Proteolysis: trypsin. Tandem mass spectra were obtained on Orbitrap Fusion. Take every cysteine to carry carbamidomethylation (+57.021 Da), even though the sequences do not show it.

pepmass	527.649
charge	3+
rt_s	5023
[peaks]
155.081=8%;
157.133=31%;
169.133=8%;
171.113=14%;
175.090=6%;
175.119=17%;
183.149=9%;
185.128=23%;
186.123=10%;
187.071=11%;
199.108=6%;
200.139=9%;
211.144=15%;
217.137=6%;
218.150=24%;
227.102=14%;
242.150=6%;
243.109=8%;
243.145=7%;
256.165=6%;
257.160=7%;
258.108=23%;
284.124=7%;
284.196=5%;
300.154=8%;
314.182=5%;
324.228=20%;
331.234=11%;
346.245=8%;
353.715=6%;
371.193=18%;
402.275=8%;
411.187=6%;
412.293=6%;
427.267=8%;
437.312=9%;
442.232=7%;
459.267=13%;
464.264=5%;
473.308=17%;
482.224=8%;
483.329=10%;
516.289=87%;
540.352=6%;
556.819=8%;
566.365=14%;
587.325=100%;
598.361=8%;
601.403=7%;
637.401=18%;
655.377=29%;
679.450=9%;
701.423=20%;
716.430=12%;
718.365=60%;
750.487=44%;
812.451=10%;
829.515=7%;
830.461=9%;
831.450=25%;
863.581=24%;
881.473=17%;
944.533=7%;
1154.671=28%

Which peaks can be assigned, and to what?
175.119 y1; 459.267 y4; 516.289 y5; 587.325 y6; 718.365 y7; 831.450 y8; 944.533 y9; 1154.671 y11; 185.128 b2; 242.150 b3; 427.267 b5; 637.401 b7; 750.487 b8; 257.160 y2-NH3; 157.133 a2; 183.149 int. PL-CO; 186.123 int. GK; 211.144 int. PL; 243.109 int. GGQ; 243.145 int. GGK; 314.182 int. AGGK; 324.228 int. PLL; 437.312 int. PLLL

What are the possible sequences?
LAGGKPLLLMAGGQVR
Confidence in the match: confident
Probable co-eluting peptide: KLGLADGPELDAAIAK, charge 3, m/z 527.97; its peaks: 218.150 y2; 331.234 y3; 412.293 b4; 473.308 y5; 483.329 b5; 655.377 b7; 701.423 y7; 830.461 y8; 881.473 b9